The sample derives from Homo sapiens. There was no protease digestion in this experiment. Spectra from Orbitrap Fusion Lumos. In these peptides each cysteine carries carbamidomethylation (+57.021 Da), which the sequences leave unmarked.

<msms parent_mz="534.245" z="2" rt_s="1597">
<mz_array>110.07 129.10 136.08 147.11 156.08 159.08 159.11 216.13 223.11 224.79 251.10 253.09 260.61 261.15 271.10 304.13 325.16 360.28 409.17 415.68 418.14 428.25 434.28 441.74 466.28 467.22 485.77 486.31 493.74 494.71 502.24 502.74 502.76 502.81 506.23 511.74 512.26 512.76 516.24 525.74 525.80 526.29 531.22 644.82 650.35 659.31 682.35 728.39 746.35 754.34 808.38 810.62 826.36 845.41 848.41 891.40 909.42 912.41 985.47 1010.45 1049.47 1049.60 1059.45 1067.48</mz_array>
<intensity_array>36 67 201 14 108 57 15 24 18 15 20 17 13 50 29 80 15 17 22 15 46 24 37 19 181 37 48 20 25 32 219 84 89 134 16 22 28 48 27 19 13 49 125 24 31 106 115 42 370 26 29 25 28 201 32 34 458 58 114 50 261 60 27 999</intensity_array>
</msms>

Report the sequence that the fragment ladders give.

Converting the precursor at m/z 534.245 (2+) to neutral mass gives 1066.475 Da.

y series read C-terminus first; origin at water plus a proton (19.018):
y1 156.08: +137.06 = H
y2 271.10: +115.02 = D
y3 418.14: +147.04 = M(+15.99)
y4 531.22: +113.08 = L/I
y5 659.31: +128.09 = K
y6 746.35: +87.04 = S
y7 909.42: +163.07 = Y
y8 1010.45: +101.03 = T
The gap from the last y ion to the whole peptide (MH+) is 57.03, which corresponds to G

From a start of one proton (1.007), the b ions read from the N-terminal end:
b2 159.08: +158.07 = a gap, perhaps A + S, or G + T
b4 409.17: +250.09 = a gap, perhaps S + Y
b6 650.35: +241.18 = a gap, perhaps K + L/I
b8 912.41: +262.06 = a gap, perhaps D + M(+15.99)
Final b -> MH+ less water: 137.06 = H

The assignment is GTYSKIM(ox)DH, and calculation gives its mass as 1066.475 Da. The ladders do not distinguish L from I.

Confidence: secure, 99%
Matched peaks: prec (1067.48) | y7 (909.42) | y6 (746.35) | prec-CH4SO(2+) (502.24) | immonium Y (136.08) | y7-CH4SO (845.41) | y4 (531.22) | y6-CH4SO (682.35) | y1 (156.08) | y5 (659.31) | b3-H2O (304.13) | b8 (912.41) | b2 (159.08) | y8 (1010.45) | y3 (418.14) | y4-CH4SO (467.22) | immonium H (110.07) | y7-H2O (891.40) | b8-CH4SO (848.41) | b6 (650.35) | y2 (271.10) | b4 (409.17) | prec-NH3(2+) (525.74) | y2-H2O (253.09)